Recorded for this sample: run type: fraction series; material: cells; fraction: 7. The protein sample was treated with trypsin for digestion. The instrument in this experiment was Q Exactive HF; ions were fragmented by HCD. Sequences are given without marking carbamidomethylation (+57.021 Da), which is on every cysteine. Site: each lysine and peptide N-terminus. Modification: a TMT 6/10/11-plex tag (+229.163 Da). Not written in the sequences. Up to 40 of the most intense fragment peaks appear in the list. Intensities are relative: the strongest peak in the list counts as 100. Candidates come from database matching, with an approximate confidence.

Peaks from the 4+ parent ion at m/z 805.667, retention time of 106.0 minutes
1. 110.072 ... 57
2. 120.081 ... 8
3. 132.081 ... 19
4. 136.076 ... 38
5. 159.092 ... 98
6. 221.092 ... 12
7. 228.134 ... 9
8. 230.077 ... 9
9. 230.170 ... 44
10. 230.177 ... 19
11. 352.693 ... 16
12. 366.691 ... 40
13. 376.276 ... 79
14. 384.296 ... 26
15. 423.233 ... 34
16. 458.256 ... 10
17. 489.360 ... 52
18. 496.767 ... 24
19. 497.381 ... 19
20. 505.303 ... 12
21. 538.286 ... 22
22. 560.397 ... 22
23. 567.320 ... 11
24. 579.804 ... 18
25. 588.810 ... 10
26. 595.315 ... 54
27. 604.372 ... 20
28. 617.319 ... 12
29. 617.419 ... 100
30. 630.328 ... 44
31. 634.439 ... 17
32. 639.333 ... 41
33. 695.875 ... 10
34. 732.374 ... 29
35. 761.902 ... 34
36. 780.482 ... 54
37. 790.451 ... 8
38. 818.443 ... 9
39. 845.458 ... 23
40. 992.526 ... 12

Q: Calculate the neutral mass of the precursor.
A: With 1.00728 as the proton mass, (m/z − 1.00728) × 4 = 3218.639 Da.

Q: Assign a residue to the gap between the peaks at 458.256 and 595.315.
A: gap=137.059; residue=histidine (H); residue mass=137.059

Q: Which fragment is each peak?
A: 617.419 (y4); 159.092 (Imm-W); 376.276 (y1); 110.072 (Imm-H); 780.482 (y5); 595.315 (b3); 489.360 (y2); 230.170 (cleaved tag); 639.333 (b9-H2O++); 366.691 (b4++); 136.076 (Imm-Y); 761.902 (b11++); 423.233 (b5++); 732.374 (b4); 496.767 (b6++); 845.458 (b5); 538.286 (b7-H2O++); 560.397 (y3); 221.092 (int. YG); 992.526 (b6); 567.320 (a3); 588.810 (b8-H2O++); 695.875 (b10-H2O++); 458.256 (b2); 230.077 (int. ND); 228.134 (int. IN); 818.443 (b12++); 120.081 (Imm-F)

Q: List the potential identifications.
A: NNHHLFTTTINLNSMNDGWYGALK 0.99

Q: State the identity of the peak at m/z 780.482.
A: Identity of m/z 780.482: y5 - the last 5 residues (YGALK), charge 1+.